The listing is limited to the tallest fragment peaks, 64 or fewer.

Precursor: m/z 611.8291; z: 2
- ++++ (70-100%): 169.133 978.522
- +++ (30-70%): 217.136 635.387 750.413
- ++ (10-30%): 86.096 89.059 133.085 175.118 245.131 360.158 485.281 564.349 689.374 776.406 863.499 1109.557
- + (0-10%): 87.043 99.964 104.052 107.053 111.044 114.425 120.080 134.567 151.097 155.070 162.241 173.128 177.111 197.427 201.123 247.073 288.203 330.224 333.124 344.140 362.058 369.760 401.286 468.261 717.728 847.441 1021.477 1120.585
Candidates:
1. LMDLDAYLLR 99%
Calculated mass: 1221.6427 Da
Share of listed intensity explained: 60%
Backbone bonds with an ion: 9 of 9
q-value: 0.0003
Observed mass: 1221.644 Da
Fragment ions: 978.522: y8, 217.136: a2, 750.413: y6, 635.387: y5, 1109.557: y9, 360.158: b3, 863.499: y7, 86.096: immonium L/I, 245.131: b2, 175.118: y1, 564.349: y4, 247.073: int(MD), 288.203: y2, 401.286: y3, 104.052: immonium M

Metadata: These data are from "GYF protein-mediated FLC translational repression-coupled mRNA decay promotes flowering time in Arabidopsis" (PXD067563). Species sampled: Arabidopsis thaliana. Conditions of this sample: material: seedlings; time: 1 week old; genotype: gyf-1 complemented with pGYF1-GYF1-GFP; treatment: GFP-Trap pull-down; extract: GFP-Trap immunoprecipitate, on-bead digest. Proteins were cut into peptides with trypsin. Spectra from Orbitrap Eclipse, fragmentation method HCD.